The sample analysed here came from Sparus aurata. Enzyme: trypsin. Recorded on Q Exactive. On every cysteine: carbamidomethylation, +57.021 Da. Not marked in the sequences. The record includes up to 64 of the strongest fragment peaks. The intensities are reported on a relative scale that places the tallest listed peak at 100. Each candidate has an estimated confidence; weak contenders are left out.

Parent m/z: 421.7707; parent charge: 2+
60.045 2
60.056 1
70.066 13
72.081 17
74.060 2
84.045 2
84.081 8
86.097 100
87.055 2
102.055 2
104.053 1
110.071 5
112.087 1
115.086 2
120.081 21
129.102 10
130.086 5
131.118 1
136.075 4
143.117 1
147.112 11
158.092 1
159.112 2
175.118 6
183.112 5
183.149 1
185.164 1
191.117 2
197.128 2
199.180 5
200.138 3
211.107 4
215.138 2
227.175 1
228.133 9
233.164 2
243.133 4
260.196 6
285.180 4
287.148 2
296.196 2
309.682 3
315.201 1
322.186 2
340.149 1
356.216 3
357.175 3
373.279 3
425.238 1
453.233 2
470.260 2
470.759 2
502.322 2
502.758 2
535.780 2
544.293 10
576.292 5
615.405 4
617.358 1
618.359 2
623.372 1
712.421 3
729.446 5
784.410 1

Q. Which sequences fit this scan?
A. LNLEILK, very high

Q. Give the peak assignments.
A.
immonium E-H2O: 84.045
immonium K-NH3: 84.081
immonium L/I: 86.097
immonium N: 87.055
immonium E: 102.055
y1-H2O: 129.102
y1-NH3: 130.086
y1: 147.112
int. IL-CO: 199.180
a2: 200.138
b2-NH3: 211.107
int. LE-CO: 215.138
int. IL: 227.175
b2: 228.133
int. LE: 243.133
y2: 260.196
int. LEI: 356.216
int. NLE: 357.175
y3: 373.279
b4-NH3: 453.233
b4: 470.260
y4: 502.322
y5: 615.405
y6-NH3: 712.421
y6: 729.446

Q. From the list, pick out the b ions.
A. b2 and b4.

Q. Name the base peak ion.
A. What appears at m/z 86.097 is immonium L/I, namely the immonium ion of leucine or isoleucine.